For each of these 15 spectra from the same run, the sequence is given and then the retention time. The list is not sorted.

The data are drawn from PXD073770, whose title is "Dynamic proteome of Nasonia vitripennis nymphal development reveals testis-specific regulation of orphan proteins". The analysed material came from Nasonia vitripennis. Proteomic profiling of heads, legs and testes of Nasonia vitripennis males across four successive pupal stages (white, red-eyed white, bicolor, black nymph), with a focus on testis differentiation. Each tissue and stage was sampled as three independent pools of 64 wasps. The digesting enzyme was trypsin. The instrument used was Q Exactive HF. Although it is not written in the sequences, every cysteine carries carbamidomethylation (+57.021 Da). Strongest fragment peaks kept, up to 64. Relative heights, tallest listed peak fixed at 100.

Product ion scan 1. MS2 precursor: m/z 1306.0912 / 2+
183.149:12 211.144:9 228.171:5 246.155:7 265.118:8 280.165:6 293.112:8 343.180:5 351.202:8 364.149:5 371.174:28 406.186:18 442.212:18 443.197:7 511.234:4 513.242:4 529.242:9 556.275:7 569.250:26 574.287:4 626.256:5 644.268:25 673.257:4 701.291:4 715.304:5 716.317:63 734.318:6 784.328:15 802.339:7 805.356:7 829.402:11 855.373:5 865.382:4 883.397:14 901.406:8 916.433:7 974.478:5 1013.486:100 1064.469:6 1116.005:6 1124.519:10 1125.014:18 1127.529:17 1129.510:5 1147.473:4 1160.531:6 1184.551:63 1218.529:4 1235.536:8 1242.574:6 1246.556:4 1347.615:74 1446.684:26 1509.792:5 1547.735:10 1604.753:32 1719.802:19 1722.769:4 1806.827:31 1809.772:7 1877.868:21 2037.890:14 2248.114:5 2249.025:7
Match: EYAPLCASDGTVYGNPSIFYCAR - 0.90
Fragment annotation: int. PL-28 183.15, int. PL 211.14, y2 246.16, a2 265.12, b2 293.11, b3 364.15, int. PLC 371.17, y3 406.19, int. APLC 442.21, b4-18 443.20, int. PLCAS 529.24, b5-18 556.28, y4 569.25, b5 574.29, int. PLCASD 644.27, y5 716.32, b6 734.32, b7 805.36, y6 829.40, y7 916.43, y8 1013.49, y20-17^2 1116.01, y20^2 1124.52, y20^2 isotope 1125.01, y9 1127.53, b11-18 1147.47, y10 1184.55, y11 1347.62, y12 1446.68, y13 1547.74, y14 1604.75, y16 1806.83, y18 2037.89
Eluted at 80.5 min

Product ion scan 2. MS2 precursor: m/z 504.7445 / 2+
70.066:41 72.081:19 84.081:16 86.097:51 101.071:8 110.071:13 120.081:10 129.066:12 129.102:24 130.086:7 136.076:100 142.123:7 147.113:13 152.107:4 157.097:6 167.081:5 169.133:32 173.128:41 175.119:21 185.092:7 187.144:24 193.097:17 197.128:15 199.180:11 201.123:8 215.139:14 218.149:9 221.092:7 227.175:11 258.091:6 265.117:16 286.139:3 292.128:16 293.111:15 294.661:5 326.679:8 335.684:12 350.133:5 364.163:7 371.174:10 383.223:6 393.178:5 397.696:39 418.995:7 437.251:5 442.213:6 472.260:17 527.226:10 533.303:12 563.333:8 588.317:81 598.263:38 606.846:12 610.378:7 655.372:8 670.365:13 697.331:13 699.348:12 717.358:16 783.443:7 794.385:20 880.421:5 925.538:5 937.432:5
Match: AGYEPCIAK - 0.99
Fragment annotation: immonium P 70.07, immonium K-17 84.08, immonium L/I 86.10, a2 101.07, b2 129.07, y1-18 129.10, y1-17 130.09, immonium Y 136.08, y1 147.11, y2-17 201.12, y2 218.15, b3 292.13, y5^2 294.66, int. GYE 350.13, int. PCI 371.17, int. PCIA 442.21, y5 588.32, y6-18 699.35, y6 717.36, y7 880.42
Further peaks fit a co-eluting peptide: LTPVAYGCK [z=2] - b2 215.14, y3 364.16, y4 527.23, y5 598.26, y6 697.33, y7 794.39
Eluted at 30.4 min

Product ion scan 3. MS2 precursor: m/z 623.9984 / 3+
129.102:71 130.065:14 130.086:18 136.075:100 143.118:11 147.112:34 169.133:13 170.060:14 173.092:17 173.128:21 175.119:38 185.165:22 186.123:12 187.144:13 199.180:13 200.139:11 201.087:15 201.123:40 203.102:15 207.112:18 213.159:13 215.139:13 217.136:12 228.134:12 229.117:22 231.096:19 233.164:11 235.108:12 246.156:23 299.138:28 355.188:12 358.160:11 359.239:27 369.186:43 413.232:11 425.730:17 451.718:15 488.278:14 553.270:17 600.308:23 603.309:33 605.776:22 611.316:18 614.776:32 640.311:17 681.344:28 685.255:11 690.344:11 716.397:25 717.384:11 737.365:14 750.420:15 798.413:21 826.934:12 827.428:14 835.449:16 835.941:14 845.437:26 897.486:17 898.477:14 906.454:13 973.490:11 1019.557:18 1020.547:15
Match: AEQLRAEVQELDELAR - 0.90
Fragment annotation: a2 173.09, y1 175.12, b2 201.09, y2 246.16, int. ELD 358.16, y3 359.24, y4 488.28, y5 603.31, y6 716.40, b7 798.41, y14-17^2 826.93, y7-18 827.43, y14^2 835.45, y7 845.44, b8 897.49, y8 973.49
Eluted at 66.9 min

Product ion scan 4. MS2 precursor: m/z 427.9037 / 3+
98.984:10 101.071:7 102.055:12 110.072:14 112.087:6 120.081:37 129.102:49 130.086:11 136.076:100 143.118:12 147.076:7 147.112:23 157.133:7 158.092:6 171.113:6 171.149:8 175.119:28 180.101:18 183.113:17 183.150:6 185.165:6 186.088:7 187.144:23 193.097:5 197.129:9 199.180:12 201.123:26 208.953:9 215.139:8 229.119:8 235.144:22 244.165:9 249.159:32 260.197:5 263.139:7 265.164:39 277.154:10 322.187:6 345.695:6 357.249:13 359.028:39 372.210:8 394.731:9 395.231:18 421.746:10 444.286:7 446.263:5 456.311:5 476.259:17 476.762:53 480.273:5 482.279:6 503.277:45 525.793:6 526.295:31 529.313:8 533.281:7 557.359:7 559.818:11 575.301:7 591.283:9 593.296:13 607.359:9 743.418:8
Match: YLYVVDTRPR - 0.99
Fragment annotation: immonium R-17 112.09, immonium Y 136.08, y1-17 158.09, y1 175.12, a2 249.16, y4^2 265.16, b2 277.15, y6^2 372.21, y7^2 421.75, y8^2 503.28, y9^2 559.82, y6 743.42
Eluted at 40.5 min

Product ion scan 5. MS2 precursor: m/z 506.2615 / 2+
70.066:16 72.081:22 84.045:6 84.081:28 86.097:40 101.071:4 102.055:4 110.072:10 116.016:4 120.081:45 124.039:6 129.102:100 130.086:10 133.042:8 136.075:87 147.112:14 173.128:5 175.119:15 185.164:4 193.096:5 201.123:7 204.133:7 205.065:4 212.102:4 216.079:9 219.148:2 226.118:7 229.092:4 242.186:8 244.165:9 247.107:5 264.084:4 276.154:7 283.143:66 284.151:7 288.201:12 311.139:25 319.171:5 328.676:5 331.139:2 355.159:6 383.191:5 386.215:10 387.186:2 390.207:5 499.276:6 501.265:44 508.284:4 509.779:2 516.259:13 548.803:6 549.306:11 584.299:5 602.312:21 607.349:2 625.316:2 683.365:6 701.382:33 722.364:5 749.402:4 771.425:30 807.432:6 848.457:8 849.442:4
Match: YFVTPQEK - 0.99
Fragment annotation: immonium P 70.07, immonium V 72.08, immonium E-18 84.05, immonium K-17 84.08, immonium Q 101.07, immonium E 102.06, immonium F 120.08, y1-18 129.10, y1-17 130.09, immonium Y 136.08, y1 147.11, int. VT-28 173.13, int. VT 201.12, int. PQ 226.12, y2 276.15, a2 283.14, b2 311.14, int. PQE 355.16, y3-17 387.19, y4 501.27, y5-18 584.30, y5 602.31, y6-18 683.37, y6 701.38, y7 848.46
Eluted at 33.1 min

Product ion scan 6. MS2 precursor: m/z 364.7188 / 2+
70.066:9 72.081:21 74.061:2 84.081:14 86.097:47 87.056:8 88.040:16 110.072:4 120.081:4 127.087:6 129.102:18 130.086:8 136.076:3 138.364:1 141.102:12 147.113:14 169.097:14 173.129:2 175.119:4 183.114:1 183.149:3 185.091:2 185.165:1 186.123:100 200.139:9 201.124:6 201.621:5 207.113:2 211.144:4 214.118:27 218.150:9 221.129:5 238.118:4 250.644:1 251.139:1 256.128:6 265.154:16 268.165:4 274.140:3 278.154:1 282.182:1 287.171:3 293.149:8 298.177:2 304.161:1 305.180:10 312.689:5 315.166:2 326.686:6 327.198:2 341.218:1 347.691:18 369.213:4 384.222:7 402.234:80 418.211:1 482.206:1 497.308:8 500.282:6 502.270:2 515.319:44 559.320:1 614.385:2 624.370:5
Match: NVLPSAK - 0.99
Fragment annotation: immonium P 70.07, immonium V 72.08, immonium K-17 84.08, immonium L/I 86.10, a1 87.06, y1-18 129.10, y1-17 130.09, y1 147.11, int. LP-28 183.15, int. PS 185.09, a2 186.12, y2-18 200.14, y2-17 201.12, y4^2 201.62, int. LP 211.14, b2 214.12, y2 218.15, int. PSA-18 238.12, int. PSA 256.13, y3-18 287.17, int. LPS 298.18, y3 305.18, b3 327.20, int. LPSA 369.21, y4-18 384.22, y4 402.23, y5-18 497.31, y5 515.32, y6 614.39
Eluted at 21.6 min

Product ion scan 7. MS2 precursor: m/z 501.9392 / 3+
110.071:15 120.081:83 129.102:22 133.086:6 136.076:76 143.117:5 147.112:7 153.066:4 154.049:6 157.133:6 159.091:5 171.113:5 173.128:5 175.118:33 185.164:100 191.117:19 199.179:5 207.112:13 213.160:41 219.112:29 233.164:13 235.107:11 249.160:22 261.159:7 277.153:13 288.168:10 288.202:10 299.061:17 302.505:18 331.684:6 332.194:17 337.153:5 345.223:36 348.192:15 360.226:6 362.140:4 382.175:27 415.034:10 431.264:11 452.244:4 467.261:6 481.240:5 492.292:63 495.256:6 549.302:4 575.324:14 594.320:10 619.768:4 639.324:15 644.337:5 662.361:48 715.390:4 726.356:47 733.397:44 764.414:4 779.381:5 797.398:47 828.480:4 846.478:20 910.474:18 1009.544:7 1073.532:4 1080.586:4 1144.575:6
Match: VLFAYLASM[Oxidation]FGLR - 0.99
Fragment annotation: immonium F 120.08, immonium Y 136.08, int. GL-28 143.12, int. GL 171.11, y1 175.12, a2 185.16, int. FA-28 191.12, int. AY-28 207.11, b2 213.16, int. FA 219.11, int. LF-28 233.16, int. AY 235.11, int. YL-28 249.16, int. LF 261.16, int. YL 277.15, y2 288.20, int. LFA 332.19, y3 345.22, int. AYL 348.19, b3 360.23, int. FAY 382.18, b4 431.26, y4 492.29, int. LFAY 495.26, y5-64 575.32, b5 594.32, y5 639.32, y6-64 662.36, y6 726.36, y7-64 733.40, y7-18 779.38, y7 797.40, y8-64 846.48, y8 910.47, y9-64 1009.54, y9 1073.53, y10 1144.58
Eluted at 87.6 min

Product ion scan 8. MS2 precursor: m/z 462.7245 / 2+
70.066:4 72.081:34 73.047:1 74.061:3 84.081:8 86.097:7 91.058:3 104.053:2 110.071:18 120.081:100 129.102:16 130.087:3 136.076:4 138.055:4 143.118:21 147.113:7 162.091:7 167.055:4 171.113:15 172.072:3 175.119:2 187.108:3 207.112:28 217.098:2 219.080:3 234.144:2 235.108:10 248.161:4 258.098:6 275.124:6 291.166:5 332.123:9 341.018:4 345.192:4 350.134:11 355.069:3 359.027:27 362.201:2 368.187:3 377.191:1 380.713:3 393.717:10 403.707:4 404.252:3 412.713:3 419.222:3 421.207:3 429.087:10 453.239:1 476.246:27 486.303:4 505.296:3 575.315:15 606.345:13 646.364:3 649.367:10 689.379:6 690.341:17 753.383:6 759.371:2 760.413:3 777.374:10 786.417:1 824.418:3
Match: FSDVGGNTK - 0.99
Fragment annotation: immonium V 72.08, immonium T 74.06, immonium K-17 84.08, immonium F 120.08, y1-18 129.10, y1-17 130.09, y1 147.11, int. GN 172.07, a2 207.11, b2-18 217.10, b2 235.11, y2 248.16, b3-18 332.12, b3 350.13, y3 362.20, y4 419.22, y5 476.25, y6 575.32, y7 690.34, y8-18 759.37, y8 777.37
Further peaks fit a co-eluting peptide: VAM[Oxidation]TTLGSK [z=2] - b2 171.11, y2 234.14, y3 291.17, y4 404.25, y5 505.30, y6 606.35, y7 753.38, y8 824.42
Eluted at 15.4 min

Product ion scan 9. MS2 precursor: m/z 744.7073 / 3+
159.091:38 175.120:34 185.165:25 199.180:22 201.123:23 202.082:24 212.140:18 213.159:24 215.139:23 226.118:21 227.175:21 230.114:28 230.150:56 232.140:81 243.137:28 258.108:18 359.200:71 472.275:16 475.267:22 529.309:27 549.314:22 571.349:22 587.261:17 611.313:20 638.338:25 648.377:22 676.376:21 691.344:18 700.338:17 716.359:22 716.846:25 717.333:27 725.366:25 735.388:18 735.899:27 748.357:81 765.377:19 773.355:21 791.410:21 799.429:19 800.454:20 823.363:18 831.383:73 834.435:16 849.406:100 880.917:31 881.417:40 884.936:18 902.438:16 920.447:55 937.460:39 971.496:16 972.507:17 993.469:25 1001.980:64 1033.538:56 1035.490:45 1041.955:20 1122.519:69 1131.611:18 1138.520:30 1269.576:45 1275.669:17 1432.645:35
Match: TKELVTQYFSWTGTDKDGR - 0.90
Fragment annotation: immonium W 159.09, y1 175.12, int. LV-28 185.17, int. VT 201.12, b2-18 212.14, int. LV 213.16, int. EL-28 215.14, int. TQ 230.11, b2 230.15, y2 232.14, int. EL 243.14, b4 472.28, y4 475.27, b5 571.35, y6 691.34, y7 748.36, b7 800.45, y14^2 831.38, y8 849.41, y15^2 880.92, y15^2 isotope 881.42, y16^2 937.46, y17-17^2 993.47, y17^2 1001.98, y9 1035.49, y10 1122.52, y11 1269.58, y12 1432.65
Eluted at 59.5 min

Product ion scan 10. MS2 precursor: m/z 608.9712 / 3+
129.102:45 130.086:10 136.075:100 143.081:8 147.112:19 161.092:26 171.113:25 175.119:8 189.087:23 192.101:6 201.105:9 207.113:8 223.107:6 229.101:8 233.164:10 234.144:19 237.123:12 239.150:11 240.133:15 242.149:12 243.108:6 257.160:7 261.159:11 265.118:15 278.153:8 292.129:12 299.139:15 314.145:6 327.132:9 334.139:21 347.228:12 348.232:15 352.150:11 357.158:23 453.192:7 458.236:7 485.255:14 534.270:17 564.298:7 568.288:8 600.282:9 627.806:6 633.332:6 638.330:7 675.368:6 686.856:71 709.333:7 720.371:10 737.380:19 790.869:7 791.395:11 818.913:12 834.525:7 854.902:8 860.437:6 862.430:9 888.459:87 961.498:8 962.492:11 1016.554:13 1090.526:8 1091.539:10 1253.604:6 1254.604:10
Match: TSYTPMQKPASVGAGAMK - 0.99
Fragment annotation: y1-18 129.10, y1-17 130.09, immonium Y 136.08, y1 147.11, a2 161.09, b2 189.09, int. PM-28 201.11, int. PM 229.10, int. YT-28 237.12, int. QK 257.16, int. YT 265.12, y2 278.15, b3-18 334.14, b3 352.15, int. PMQ 357.16, int. PMQK 485.26, y6 534.27, y12-17^2 564.30, y7 633.33, y13^2 638.33, y14^2 686.86, y8 720.37, y15^2 737.38, y16^2 818.91, y17^2 862.43, y10 888.46, y11 1016.55
Further peaks fit a co-eluting peptide: IGAYYYETNAEAKAEK [z=3] - b2 171.11, b3 242.15, y6 675.37, y9 961.50, y11 1253.60
Eluted at 34.9 min

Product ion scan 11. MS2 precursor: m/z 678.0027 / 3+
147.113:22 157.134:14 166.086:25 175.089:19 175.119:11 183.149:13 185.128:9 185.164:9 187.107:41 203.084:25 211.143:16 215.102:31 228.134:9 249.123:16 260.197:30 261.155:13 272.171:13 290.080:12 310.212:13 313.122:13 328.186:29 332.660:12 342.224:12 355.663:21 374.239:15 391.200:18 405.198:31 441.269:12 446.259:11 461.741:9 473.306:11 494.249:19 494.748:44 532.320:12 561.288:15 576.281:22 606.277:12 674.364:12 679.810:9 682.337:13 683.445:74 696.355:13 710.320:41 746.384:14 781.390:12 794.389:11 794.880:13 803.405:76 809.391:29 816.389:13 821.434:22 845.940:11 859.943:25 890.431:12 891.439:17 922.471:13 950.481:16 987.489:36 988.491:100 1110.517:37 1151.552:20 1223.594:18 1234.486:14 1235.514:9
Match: ETGREHVICEFLDADLK - 0.90
Fragment annotation: y1 147.11, y2 260.20, b6^2 355.66, b7^2 405.20, y4 446.26, b8^2 461.74, y5 561.29, b10^2 606.28, y6 674.36, b11^2 679.81, b6 710.32, a7 781.39, y13^2 794.88, b7 809.39, y7 821.43, b8 922.47, y8 950.48, y9 1110.52, y10 1223.59
Eluted at 64.8 min

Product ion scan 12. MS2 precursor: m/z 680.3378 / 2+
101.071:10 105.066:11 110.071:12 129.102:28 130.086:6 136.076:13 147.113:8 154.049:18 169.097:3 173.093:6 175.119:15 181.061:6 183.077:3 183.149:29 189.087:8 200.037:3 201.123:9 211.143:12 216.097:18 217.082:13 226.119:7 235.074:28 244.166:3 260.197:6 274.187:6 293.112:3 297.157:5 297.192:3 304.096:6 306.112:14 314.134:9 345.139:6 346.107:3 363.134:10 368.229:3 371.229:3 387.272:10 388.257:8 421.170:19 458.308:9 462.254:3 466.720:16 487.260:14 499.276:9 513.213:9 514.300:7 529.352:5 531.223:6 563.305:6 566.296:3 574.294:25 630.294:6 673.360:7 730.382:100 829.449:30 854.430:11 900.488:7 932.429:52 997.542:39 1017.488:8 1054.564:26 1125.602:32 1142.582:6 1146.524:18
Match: SM[Oxidation]AGPAVGVSPQSR - 0.99
Fragment annotation: immonium Q 101.07, int. PA 169.10, y1 175.12, int. QS 216.10, int. PQ 226.12, b2 235.07, int. AGPA 297.16, b3 306.11, b4 363.13, y4 487.26, y10^2 499.28, b6-18 513.21, b6 531.22, y12^2 563.31, b7-64 566.30, y5 574.29, b7 630.29, y6 673.36, y7 730.38, y8 829.45, y9 900.49, y10 997.54, y11 1054.56, y12 1125.60
Eluted at 27.3 min

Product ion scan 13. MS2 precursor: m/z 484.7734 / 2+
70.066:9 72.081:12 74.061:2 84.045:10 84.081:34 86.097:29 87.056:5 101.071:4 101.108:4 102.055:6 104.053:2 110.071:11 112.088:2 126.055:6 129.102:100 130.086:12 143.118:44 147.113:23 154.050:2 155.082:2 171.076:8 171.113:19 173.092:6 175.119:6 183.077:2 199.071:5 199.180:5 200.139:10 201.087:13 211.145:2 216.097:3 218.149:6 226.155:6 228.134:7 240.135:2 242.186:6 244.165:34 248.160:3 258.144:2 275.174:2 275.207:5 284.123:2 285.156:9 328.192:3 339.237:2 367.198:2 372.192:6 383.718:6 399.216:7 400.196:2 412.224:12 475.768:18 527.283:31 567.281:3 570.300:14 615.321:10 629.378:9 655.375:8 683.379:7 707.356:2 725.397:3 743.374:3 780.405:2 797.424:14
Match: EAIKPGEPK - 0.90
Fragment annotation: immonium P 70.07, immonium E-18 84.05, immonium K-17 84.08, immonium L/I 86.10, immonium K 101.11, a1 102.06, y1-18 129.10, y1-17 130.09, y1 147.11, a2 173.09, b2-18 183.08, b2 201.09, y2-18 226.16, y2 244.17, int. PGE 284.12, y6^2 328.19, int. IKP 339.24, y4-18 412.22, precursor-18^2 475.77, y5 527.28, y6 655.38
Further peaks fit a co-eluting peptide: AVNLSAHQK [z=2] - b2 171.11, y2 275.17, b3 285.16, y5 570.30, y6 683.38, y7 797.42
Eluted at 11.9 min

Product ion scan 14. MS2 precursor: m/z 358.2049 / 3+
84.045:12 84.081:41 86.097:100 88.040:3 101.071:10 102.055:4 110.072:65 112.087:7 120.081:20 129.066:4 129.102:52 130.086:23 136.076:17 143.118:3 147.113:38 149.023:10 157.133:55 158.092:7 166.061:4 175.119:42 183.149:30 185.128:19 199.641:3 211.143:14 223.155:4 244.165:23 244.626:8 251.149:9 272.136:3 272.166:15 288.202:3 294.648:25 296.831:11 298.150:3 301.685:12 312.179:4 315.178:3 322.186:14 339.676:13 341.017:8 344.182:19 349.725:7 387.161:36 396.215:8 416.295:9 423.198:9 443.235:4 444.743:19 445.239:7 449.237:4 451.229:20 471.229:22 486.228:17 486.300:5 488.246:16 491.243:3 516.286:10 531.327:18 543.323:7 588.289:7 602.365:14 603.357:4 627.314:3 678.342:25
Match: ALPITQHHR - 0.99
Fragment annotation: immonium Q-17 84.05, immonium L/I 86.10, immonium Q 101.07, immonium H 110.07, immonium R-17 112.09, a2 157.13, y1-17 158.09, y1 175.12, b2 185.13, y7^3 296.83, y2 312.18, y5^2 339.68, y6^2 396.22, y7^2 444.74, y3 449.24, y5 678.34
Eluted at 13.4 min

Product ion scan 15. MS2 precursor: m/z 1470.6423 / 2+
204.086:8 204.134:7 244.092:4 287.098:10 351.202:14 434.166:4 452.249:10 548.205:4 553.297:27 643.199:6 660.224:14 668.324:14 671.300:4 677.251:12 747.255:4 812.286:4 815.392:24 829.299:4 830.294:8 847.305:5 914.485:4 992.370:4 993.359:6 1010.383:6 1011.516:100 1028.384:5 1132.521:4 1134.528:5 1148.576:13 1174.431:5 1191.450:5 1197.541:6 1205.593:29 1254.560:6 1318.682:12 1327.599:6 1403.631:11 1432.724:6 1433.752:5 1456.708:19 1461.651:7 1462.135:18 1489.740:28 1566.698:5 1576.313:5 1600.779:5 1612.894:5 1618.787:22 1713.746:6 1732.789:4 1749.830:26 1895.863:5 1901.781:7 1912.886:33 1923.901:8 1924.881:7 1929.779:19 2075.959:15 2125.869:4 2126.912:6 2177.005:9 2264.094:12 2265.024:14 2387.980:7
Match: NGDFNESTYYMEGNLGHPVFDTTFGK - 0.99
Fragment annotation: y2 204.13, int. NE 244.09, b3 287.10, y3 351.20, b4 434.17, y4 452.25, b5 548.21, y5 553.30, b6-17 660.22, y6 668.32, b6 677.25, b7-17 747.26, y7 815.39, b9-18 1010.38, y9 1011.52, b9 1028.38, y20^2 1132.52, y10 1148.58, b10-17 1174.43, b10 1191.45, y11 1205.59, y12 1318.68, y23^2 1327.60, y13 1432.72, precursor-18^2 1461.65, precursor-17^2 1462.14, y14 1489.74, y15-18 1600.78, y15 1618.79, y16-17 1732.79, y16 1749.83, y17-17 1895.86, a17 1901.78, y17 1912.89, b17 1929.78, y18 2075.96, b19 2125.87, y19 2177.01, b21 2387.98
Eluted at 79.0 min